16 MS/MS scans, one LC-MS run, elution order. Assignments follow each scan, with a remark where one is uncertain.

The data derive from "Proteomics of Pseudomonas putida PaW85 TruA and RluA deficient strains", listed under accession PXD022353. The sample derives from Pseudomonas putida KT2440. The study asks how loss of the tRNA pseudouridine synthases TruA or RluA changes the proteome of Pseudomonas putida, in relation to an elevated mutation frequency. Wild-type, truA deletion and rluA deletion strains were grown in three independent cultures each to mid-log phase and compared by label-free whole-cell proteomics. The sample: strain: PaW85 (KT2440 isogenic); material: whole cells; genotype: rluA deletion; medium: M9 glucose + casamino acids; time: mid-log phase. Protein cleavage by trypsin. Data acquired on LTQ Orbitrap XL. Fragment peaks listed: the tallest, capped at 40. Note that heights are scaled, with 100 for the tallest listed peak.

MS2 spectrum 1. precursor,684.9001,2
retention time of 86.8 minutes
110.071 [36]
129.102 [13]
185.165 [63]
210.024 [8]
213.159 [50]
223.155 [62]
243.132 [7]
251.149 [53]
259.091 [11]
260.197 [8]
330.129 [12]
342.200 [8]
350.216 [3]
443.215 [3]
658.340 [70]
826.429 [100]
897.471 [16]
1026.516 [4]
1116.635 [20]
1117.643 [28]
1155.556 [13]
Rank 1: HIVVAVNKMDLK with an M+2 precursor
Estimated probability: 50%
Observed mass: 1367.786 Da (M+2 peak)
Assigned peaks: 223.155 (a2); 251.149 (b2); 110.071 (Imm-H); 1117.643 (y10 isotope); 1116.635 (y10); 129.102 (y1-H2O); 260.197 (y2); 350.216 (b3)

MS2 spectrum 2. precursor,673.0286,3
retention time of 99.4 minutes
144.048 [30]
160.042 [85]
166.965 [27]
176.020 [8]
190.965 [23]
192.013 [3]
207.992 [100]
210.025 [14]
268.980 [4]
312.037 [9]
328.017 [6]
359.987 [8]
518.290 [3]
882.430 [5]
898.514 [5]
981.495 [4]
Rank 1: ARGITINTAHVEYNSTIR with an M+1 precursor
Estimated probability: 60%
Observed mass: 2016.064 Da (M+1 peak)
Assigned peaks: 882.430 (y7); 898.514 (b9); 981.495 (y8); 518.290 (b10²⁺)

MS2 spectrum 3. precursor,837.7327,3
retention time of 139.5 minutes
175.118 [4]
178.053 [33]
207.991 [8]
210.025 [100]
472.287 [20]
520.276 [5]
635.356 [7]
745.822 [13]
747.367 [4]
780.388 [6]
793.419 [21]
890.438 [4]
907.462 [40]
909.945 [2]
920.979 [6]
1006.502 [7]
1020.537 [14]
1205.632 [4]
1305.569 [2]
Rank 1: KEGGEFVEDNEANALNGTYPLSR with an M+1 precursor
Estimated probability: 45%
Alternative assignments: KDGGEFIEDNEANALNGTYPLSR with an M+1 precursor 45%
Different peptides fit this precursor.
Observed mass: 2510.176 Da (M+1 peak)
Assigned peaks (best match): 907.462 (y8); 793.419 (y7); 472.287 (y4); 1020.537 (y9); 745.822 (b14²⁺); 635.356 (y5); 747.367 (b7); 1205.632 (y11); 175.118 (y1); 890.438 (y8-NH3); 1305.569 (b12)

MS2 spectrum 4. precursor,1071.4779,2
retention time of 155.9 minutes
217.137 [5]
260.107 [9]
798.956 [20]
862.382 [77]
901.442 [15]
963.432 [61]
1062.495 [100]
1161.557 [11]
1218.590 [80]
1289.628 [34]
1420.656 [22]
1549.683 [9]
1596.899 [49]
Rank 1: MIESMEMAGVVTPMNSNGSR with an M+1 precursor
Estimated probability: 75%
Alternative assignments: M(+15.99)IEAMEMAGVVTPMNSNGSR with an M+1 precursor 10%
Different peptides fit this precursor.
Observed mass: 2140.941 Da (M+1 peak)
Assigned peaks (best match): 1062.495 (y10); 1218.590 (y12); 862.382 (y8); 963.432 (y9); 1289.628 (y13); 1420.656 (y14); 1161.557 (y11); 1549.683 (y15); 260.107 (int MAG); 217.137 (a2)

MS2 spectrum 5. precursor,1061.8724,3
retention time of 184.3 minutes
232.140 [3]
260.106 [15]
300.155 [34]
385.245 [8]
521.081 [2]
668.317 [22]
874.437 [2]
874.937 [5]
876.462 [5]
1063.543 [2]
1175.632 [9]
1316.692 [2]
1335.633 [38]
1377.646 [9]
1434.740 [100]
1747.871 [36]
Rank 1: EELNLYESIKASLVASASGM(+15.99)PPSLAVEFGR with an M+2 precursor
Estimated probability: 15%
Alternative assignments: EEINLYESIKASLVASASGM(+15.99)PPSLAVEFGR with an M+2 precursor 15%; SARLSDPLLAEHAARYWELSLHAAEYGR with an M+1 precursor 10%; EELN(+0.98)LYESIKASLVASASGM(+15.99)PPSLAVEFGR with an M+1 precursor 5%
Observed mass: 3182.595 Da (M+2 peak)
Assigned peaks (best match): 232.140 (y2)

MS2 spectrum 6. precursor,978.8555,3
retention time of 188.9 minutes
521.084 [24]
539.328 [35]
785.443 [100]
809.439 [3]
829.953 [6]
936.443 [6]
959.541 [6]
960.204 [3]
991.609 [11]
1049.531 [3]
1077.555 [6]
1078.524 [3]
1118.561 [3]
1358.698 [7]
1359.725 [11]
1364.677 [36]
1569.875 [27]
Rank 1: GGHLGGAATDVLSVEPPVNGNPLLEPGIPR with an M+1 precursor
Estimated probability: 60%
Observed mass: 2933.545 Da (M+1 peak)
Assigned peaks: 785.443 (y15²⁺); 1364.677 (b15); 539.328 (y5); 1569.875 (y15); 991.609 (y9); 936.443 (b11); 1049.531 (b12); 1118.561 (b13-H2O)

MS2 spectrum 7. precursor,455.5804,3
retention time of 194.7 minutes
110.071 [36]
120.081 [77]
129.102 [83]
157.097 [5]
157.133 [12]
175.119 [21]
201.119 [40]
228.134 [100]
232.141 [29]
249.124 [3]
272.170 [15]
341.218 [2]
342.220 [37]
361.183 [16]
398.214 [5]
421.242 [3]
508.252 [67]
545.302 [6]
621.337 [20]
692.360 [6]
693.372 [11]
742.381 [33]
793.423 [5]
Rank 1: GSDLVVTAIFEGR with an M+1 precursor
Estimated probability: 99%
Protein match: Glutamate synthase (NADPH) beta subunit (gltD, Q88CV5)
Observed mass: 1363.719 Da (M+1 peak)
Order not shown by the fragments: G1-V6, T7-A8
Assigned peaks: 120.081 (Imm-F); 508.252 (y4); 232.141 (y2); 175.119 (y1); 621.337 (y5); 361.183 (y3); 793.423 (y7)

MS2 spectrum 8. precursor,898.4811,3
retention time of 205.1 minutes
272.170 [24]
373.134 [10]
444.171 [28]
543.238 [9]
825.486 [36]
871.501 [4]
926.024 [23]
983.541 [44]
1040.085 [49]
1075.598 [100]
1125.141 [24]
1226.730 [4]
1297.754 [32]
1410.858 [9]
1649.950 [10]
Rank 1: GAEDAVALDSNPAAIANLKNNLEILR with an M+1 precursor
Estimated probability: 90%
Protein match: Ribosomal RNA small subunit methyltransferase D (PP_5114, Q88CR6)
Observed mass: 2692.421 Da (M+1 peak)
Order not shown by the fragments: G1-D4, S10-N11, P12-A14, N17-K19, N20-R26
Assigned peaks: 1075.598 (y20²⁺); 1040.085 (y19²⁺); 983.541 (y18²⁺); 825.486 (y15²⁺); 1297.754 (y11); 444.171 (b5); 1125.141 (y21²⁺); 926.024 (y17²⁺); 1649.950 (y15); 373.134 (b4); 543.238 (b6); 1410.858 (y12); 871.501 (y7); 1226.730 (y10)

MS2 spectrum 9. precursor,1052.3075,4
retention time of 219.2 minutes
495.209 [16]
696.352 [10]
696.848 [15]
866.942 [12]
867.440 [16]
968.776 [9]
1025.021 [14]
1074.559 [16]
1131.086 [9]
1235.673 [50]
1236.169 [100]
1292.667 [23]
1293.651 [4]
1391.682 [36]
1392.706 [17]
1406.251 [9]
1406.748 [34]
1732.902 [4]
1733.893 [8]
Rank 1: FVLSNGHGSMLIYSLLHLTGYDVTIDDIKGFRQLHSR with an M+3 precursor
Estimated probability: 40%
Alternative assignments: FVLSN(+0.98)GHGSMLIYSLLHLTGYDVTIDDIKGFRQLHSR with an M+2 precursor 15%
A deamidated peptide is hard to tell from a heavier isotope of the unmodified one.
Observed mass: 4205.201 Da (M+3 peak)
Assigned peaks (best match): 1292.667 (y22²⁺); 867.440 (b16²⁺ isotope); 866.942 (b16²⁺); 1733.893 (b16 isotope); 1732.902 (b16)

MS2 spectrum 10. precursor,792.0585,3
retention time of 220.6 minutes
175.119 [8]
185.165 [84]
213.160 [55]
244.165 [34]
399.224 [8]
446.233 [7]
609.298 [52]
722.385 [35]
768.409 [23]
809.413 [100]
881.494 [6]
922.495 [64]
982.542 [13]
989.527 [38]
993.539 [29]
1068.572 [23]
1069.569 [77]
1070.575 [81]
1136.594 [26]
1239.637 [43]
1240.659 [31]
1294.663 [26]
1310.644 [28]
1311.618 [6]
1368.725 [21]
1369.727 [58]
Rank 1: QKQYAPM(+15.99)SIADMALSLYAAER with an M+1 precursor
Estimated probability: 75%
Alternative assignments: QKQYAPMSIADM(+15.99)ALSLYAAER with an M+1 precursor 10%
The fragments leave the site open.
Protein match: ATP synthase subunit alpha (atpA, Q88BX2)
Observed mass: 2373.154 Da (M+1 peak)
Assigned peaks (best match): 809.413 (y7); 922.495 (y8); 609.298 (y5); 722.385 (y6); 993.539 (y9); 1310.644 (y12); 175.119 (y1); 446.233 (y4)

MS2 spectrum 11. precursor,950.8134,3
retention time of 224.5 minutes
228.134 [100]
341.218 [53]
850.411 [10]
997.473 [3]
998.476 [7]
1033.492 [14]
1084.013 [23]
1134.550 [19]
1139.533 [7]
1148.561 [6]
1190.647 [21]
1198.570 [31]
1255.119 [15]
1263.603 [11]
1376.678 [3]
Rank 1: LNILTQTANDEFLLEHFSGTEELSK with an M+1 precursor
Estimated probability: 90%
Protein match: Uncharacterized protein (PP_3106, Q88I93)
Observed mass: 2849.418 Da (M+1 peak)
Order not shown by the fragments: L1-N2, T5-Q6, A8-L13, S18-K25
Assigned peaks: 228.134 (b2); 341.218 (b3); 1198.570 (y21²⁺); 1084.013 (y19²⁺); 1134.550 (y10); 1255.119 (y22²⁺); 1033.492 (y18²⁺); 1263.603 (y11); 850.411 (y8); 998.476 (y9 isotope); 1139.533 (y20-NH3²⁺); 1376.678 (y12); 997.473 (y9)

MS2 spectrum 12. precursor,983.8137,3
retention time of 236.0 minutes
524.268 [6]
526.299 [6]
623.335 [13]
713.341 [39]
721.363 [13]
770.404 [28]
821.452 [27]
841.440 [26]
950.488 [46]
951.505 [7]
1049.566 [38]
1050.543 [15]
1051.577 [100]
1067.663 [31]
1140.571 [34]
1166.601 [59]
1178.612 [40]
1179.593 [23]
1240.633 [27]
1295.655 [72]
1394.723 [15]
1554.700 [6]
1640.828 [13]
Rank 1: VSILHDGVEVESC(+57.02)EVEDPLAFVETFK with an M+1 precursor
Estimated probability: 99%
Protein match: Anthranilate synthase component 1 (trpE, Q88QS1)
Observed mass: 2948.419 Da (M+1 peak)
Order not shown by the fragments: V1-V8, S12-C13, P18-L19, E23-K26
Assigned peaks: 1051.577 (y9); 1295.655 (y11); 1166.601 (y10); 950.488 (b9); 1178.612 (b11); 713.341 (b13²⁺); 1049.566 (b10); 770.404 (y6); 821.452 (b8); 841.440 (y7); 1394.723 (y12); 623.335 (y5); 526.299 (y9²⁺); 524.268 (y4); 1554.700 (b14)

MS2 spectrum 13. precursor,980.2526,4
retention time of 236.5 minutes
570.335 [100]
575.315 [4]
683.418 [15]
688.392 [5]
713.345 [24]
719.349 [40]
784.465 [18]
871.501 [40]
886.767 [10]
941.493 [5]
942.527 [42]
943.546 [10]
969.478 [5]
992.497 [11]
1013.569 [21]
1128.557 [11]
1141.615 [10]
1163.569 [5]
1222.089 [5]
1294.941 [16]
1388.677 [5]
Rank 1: AKALEAFAEHFKDNPLVMDQWFSVQAASTLPGGLAR with an M+2 precursor
Estimated probability: 80%
Observed mass: 3916.981 Da (M+2 peak)
Assigned peaks: 570.335 (y6); 942.527 (y10); 871.501 (y9); 1013.569 (y11); 784.465 (y8); 683.418 (y7); 1128.557 (b20²⁺); 941.493 (b17²⁺)

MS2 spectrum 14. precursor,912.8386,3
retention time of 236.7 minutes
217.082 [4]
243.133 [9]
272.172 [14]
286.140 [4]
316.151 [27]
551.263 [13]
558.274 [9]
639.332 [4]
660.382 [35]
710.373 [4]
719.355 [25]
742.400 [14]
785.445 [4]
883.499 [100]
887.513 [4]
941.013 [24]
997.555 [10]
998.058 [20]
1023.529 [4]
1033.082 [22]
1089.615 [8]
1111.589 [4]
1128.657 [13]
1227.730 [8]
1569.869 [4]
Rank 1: TDVLELAIDPVGGDIVQLNLPKYPR with an M+1 precursor
Estimated probability: 99%
Protein match: Membrane protein insertase YidC (yidC, P0A140)
Observed mass: 2735.494 Da (M+1 peak)
Order not shown by the fragments: T1-D2, L4-E5, P10-V11, G12-I15, Q17-L18, N19-L20, P21-Y23, P24-R25
Assigned peaks: 883.499 (y16²⁺); 660.382 (y5); 316.151 (b3); 941.013 (y17²⁺); 1033.082 (y19²⁺); 998.058 (y18²⁺ isotope); 272.172 (y2); 742.400 (b7); 1128.657 (y9); 997.555 (y18²⁺); 558.274 (b5); 243.133 (int LE); 1227.730 (y10); 1089.615 (y20²⁺); 1569.869 (y14); 217.082 (b2); 887.513 (y7); 286.140 (int GDI); 785.445 (y14²⁺)

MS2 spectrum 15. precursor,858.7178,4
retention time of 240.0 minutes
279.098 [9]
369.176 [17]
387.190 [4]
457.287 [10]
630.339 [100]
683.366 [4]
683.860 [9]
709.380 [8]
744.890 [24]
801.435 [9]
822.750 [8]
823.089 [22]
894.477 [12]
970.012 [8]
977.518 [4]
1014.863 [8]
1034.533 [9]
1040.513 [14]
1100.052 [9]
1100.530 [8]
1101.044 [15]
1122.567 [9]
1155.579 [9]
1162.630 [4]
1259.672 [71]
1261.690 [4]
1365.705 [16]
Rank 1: ADLSIVFAGIKAPNPFWLASAPPTDKAYNVVR with an M+3 precursor
Estimated probability: 55%
Observed mass: 3430.842 Da (M+3 peak)
Assigned peaks: 630.339 (y11²⁺); 1259.672 (y11); 744.890 (y14²⁺); 369.176 (b4-H2O); 894.477 (y16²⁺); 801.435 (y15²⁺); 709.380 (y13²⁺); 1162.630 (y10); 387.190 (b4)

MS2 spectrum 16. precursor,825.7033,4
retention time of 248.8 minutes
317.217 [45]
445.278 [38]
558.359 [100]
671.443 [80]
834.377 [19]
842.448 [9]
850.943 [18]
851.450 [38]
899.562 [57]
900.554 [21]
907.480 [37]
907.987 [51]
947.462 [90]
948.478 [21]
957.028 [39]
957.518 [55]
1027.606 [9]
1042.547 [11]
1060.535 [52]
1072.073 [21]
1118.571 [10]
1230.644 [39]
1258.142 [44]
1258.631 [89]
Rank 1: DAAQREYLLGLGADKVIVTEEQDLLLQIGK with an M+1 precursor
Estimated probability: 65%
Alternative assignments: EAAQRDYLLGLGADKVIVTEEQDLLLQIGK with an M+1 precursor 20%
Different peptides fit this precursor.
Observed mass: 3298.784 Da (M+1 peak)
Assigned peaks (best match): 558.359 (y5); 947.462 (b8); 671.443 (y6); 899.562 (y8); 1060.535 (b9); 907.987 (b17²⁺ isotope); 317.217 (y3); 1258.142 (b23²⁺); 1230.644 (b11); 957.028 (b18²⁺); 445.278 (y4); 851.450 (b16²⁺ isotope); 907.480 (b17²⁺); 1072.073 (b20²⁺); 834.377 (b7); 850.943 (b16²⁺); 1042.547 (b9-H2O); 842.448 (b16-NH3²⁺); 1027.606 (y9)